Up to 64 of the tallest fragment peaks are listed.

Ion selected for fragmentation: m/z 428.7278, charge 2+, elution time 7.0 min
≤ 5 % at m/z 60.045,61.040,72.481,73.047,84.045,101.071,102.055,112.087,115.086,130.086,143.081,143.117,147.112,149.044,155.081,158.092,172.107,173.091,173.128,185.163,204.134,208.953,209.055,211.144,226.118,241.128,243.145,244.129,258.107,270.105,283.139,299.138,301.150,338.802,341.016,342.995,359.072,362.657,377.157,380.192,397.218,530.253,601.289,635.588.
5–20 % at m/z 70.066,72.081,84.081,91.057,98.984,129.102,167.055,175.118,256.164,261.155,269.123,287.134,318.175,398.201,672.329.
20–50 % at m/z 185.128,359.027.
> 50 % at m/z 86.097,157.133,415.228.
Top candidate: ALAADPGNK
ID confidence: high, 99%
Chemical formula: C36H61N11O13
Calculated mass: 855.4450 Da
Mass error: -4.6 ppm
Share of listed intensity explained: 76%
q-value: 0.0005
Protein match: Sulfatase-modifying factor enzyme-like domain-containing protein (NITMOv2_0132, A0A0K2G7I8)
Organism: Nitrospira moscoviensis
Peak annotations: 70.066 is imm P, 84.081 is imm K-NH3, 86.097 is imm L/I, 115.086 is AA-CO internal, 129.102 is y1-H2O, 130.086 is y1-NH3, 143.081 is AA internal, 147.112 is y1, 155.081 is PG internal, 157.133 is a2, 185.128 is b2, 243.145 is y2-H2O, 244.129 is y2-NH3, 256.164 is b3, 258.107 is AAD internal, 261.155 is y2, 269.123 is PGN internal, 270.105 is DPG internal, 301.150 is y6^2, 318.175 is y3, 397.218 is y4-H2O, 398.201 is y4-NH3, 415.228 is y4, 530.253 is y5, 601.289 is y6, 672.329 is y7

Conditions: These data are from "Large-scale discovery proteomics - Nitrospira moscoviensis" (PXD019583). Organism: Nitrospira moscoviensis. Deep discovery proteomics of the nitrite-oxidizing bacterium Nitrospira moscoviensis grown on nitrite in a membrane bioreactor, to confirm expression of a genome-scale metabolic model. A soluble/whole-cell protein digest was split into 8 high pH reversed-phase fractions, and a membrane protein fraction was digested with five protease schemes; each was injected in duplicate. Sample conditions: run type: fraction series; strain: M-1; genome: NZ_CP011801.1; material: cells; medium: NOB mineral salts medium with nitrite; setting: membrane bioreactor, steady state; extract: soluble protein fraction, high pH reversed-phase fractionated; fraction: high pH fraction 1. Protease for the digest: trypsin. The data come from Q Exactive.